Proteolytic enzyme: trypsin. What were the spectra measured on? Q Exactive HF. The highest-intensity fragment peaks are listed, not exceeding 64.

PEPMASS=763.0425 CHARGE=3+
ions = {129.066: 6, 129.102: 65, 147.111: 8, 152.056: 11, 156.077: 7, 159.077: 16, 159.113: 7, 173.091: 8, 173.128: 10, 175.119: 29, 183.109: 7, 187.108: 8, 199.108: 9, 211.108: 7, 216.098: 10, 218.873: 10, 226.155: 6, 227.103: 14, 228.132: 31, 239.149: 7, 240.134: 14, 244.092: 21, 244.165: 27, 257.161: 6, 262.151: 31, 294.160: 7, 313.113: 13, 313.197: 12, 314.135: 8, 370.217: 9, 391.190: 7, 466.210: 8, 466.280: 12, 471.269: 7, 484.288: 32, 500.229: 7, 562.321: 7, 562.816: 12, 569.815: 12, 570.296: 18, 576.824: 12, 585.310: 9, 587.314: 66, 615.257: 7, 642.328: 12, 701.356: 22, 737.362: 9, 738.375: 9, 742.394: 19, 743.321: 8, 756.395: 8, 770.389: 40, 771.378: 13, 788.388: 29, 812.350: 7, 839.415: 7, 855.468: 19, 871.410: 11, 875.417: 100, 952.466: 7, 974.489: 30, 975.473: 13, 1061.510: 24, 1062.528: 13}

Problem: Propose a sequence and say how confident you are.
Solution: VQKQPESSVDQSVSSNPVESR, 0.99

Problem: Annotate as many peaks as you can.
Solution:
* 175.119 = y1 +R
* 262.151 = y2 +S
* 391.190 = y3 +E
* 587.314 = y5 +PV
* 294.160 = y5++
* 701.356 = y6 +N
* 788.388 = y7 +S
* 875.417 = y8 +S
* 974.489 = y9 +V
* 1061.510 = y10 +S
* 228.132 = b2 +VQ
* 484.288 = b4 +KQ
* 770.389 = y7-H2O
* 211.108 = b2-NH3
* 466.280 = b4-H2O
* 159.113 = internal SV-CO
* 187.108 = internal SV
* 199.108 = internal PE-CO
* 216.098 = internal QS
* 227.103 = internal PE
* 244.092 = internal DQ
* 257.161 = internal QK
* 314.135 = internal PES
* 615.257 = internal PESSVD

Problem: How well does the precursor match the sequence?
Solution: The theoretical m/z is 763.0435, which gives an error of -1.4 ppm.

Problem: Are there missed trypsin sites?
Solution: Yes, 1; the enzyme did not cut after K3.

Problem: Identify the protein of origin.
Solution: Drebrin-like protein (ALT_9378, A0AAN4PS58, Aspergillus lentulus), residues 317 to 337 (not unique: other genes encoding it, 1).

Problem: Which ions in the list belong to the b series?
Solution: b2 and b4.